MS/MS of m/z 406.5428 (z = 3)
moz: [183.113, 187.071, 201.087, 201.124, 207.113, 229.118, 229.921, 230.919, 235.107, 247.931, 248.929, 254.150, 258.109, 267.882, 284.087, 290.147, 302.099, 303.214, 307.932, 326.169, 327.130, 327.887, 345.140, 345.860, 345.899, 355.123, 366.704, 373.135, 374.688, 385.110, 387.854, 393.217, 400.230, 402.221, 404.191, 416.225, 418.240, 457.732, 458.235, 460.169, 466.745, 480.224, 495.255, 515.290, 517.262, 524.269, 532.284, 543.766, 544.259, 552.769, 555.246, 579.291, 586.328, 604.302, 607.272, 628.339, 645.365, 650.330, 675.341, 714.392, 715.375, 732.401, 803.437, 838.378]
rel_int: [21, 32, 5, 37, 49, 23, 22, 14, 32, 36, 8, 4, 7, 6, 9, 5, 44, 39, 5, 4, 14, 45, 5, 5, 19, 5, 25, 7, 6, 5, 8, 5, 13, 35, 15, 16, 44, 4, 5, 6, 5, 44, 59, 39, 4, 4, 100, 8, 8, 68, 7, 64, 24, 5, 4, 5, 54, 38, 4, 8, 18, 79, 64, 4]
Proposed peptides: {"LDGEASINN[Deamidated]RK": "98%"}
Modifications: deamidation on N9
Calculated monoisotopic mass: 1216.6048 Da
Precursor mass error: +1.5 ppm
Matched intensity: 58%
Backbone bonds with an ion: 9 of 10
From protein: Activator of 90 kDa heat shock protein ATPase homolog 1 (AHSA1, O95433)
Protein positions: 64-74
Peak identities:
  187.07 internal GE
  201.09 internal EA
  201.12 a2+
  229.12 b2+
  258.11 internal GEA
  284.09 internal DGE-H2O
  302.10 internal DGE
  303.21 y2+
  345.14 internal GEAS
  366.70 y6++
  373.14 internal DGEA
  393.22 y7-H2O++
  400.23 y3-H2O+
  402.22 y7++
  418.24 y3+
  458.24 y8-NH3++
  466.75 y8++
  495.26 y9++
  532.28 y4+
  543.77 y10-H2O++
  544.26 y10-NH3++
  552.77 y10++
  555.25 b6-H2O+
  628.34 y5-NH3+
  645.37 y5+
  714.39 y6-H2O+
  715.38 y6-NH3+
  732.40 y6+
  803.44 y7+

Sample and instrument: The analysed material came from Homo sapiens. Recorded for this sample: run type: fraction series; material: cell lysate tryptic digest; method: 2D SCX-RP UHPLC-MS/MS, short gradients; fraction: SCX 20 mM salt step. Proteolysis: trypsin. How were the ions fragmented? By HCD.